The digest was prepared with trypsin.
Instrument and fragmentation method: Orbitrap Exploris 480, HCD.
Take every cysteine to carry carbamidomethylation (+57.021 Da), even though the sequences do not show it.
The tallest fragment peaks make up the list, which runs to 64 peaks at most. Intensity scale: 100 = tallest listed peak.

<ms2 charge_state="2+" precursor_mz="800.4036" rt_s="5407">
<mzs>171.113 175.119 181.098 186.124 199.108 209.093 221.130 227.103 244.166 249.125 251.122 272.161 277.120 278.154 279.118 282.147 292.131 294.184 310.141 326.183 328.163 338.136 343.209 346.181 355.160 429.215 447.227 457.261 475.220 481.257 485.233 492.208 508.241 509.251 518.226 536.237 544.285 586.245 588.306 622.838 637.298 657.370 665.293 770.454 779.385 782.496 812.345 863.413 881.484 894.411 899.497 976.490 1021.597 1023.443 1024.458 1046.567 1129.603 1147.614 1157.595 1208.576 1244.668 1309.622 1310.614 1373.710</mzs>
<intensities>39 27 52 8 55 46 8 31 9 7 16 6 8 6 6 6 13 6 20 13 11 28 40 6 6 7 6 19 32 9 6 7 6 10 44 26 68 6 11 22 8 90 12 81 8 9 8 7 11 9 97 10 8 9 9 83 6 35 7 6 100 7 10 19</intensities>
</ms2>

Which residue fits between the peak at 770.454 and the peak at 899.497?
Gap: 129.043 | Match: glutamate (E) | Residue mass: 129.043

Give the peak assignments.
1244.668 = y11 | 899.497 = y8 | 657.370 = y6 | 1046.567 = y9 | 770.454 = y7 | 544.285 = y5 | 199.108 = a2 | 209.093 = b2-H2O | 343.209 = y3 | 1147.614 = y10 | 475.220 = internal EPTF | 227.103 = b2 | 338.136 = b3-H2O | 175.119 = y1 | 536.237 = b5-H2O | 622.838 = y11²⁺ | 1373.710 = y12 | 326.183 = y3-NH3 | 588.306 = internal PTFEI | 881.484 = y8-H2O | 277.120 = internal FE | 221.130 = internal TF-CO | 812.345 = b7-H2O | 249.125 = internal TF | 1129.603 = y10-H2O

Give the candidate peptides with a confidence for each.
EPEPTFEILSNPAR
Posterior probability: 99%

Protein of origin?
26S proteasome non-ATPase regulatory subunit 1 (A0A8R2AM35), residues 913 to 926.